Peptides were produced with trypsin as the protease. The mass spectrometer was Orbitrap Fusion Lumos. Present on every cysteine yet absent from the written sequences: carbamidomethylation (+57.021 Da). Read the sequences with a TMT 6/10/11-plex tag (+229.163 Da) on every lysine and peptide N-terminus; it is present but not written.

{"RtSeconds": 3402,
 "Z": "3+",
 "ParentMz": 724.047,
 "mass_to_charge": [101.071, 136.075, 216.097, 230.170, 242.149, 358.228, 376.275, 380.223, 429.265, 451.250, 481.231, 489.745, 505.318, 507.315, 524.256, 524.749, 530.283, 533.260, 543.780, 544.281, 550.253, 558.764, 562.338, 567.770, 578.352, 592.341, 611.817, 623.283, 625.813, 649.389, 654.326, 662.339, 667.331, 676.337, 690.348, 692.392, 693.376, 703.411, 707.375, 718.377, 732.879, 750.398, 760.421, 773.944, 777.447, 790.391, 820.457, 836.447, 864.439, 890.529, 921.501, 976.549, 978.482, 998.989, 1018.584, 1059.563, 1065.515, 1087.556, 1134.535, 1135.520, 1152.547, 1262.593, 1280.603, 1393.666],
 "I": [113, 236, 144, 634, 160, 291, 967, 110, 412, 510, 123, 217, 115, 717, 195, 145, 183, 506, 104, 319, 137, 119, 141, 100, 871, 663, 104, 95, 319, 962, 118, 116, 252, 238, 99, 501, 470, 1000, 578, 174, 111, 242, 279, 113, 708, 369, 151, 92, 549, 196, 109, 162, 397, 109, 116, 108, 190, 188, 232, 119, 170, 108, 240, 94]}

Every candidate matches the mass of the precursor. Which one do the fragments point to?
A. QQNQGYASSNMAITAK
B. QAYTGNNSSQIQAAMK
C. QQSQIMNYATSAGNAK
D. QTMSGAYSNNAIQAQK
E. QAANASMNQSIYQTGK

Answer: B, QAYTGNNSSQIQAAMK. b and y ion matches: 3 for A, 16 for B, 3 for C, 2 for D and 3 for E.

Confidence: 99%
Explained peaks: 376.275 = y1+ | 649.389 = y4+ | 578.352 = y3+ | 507.315 = y2+ | 777.447 = y5+ | 230.170 = intact tag | 864.439 = b6+ | 693.376 = b4+ | 429.265 = b2+ | 978.482 = b7+ | 358.228 = b1+ | 760.421 = y5-NH3+ | 750.398 = b5+ | 1280.603 = b10+ | 136.075 = imm Y | 1134.535 = b9-H2O+ | 890.529 = y6+ | 1065.515 = b8+ | 718.377 = parent-NH3+++ | 1152.547 = b9+ | 242.149 = internal QI | 216.097 = internal SQ | 1135.520 = b9-NH3+ | 1018.584 = y7+ | 101.071 = imm Q | 1262.593 = b10-H2O+ | 836.447 = a6+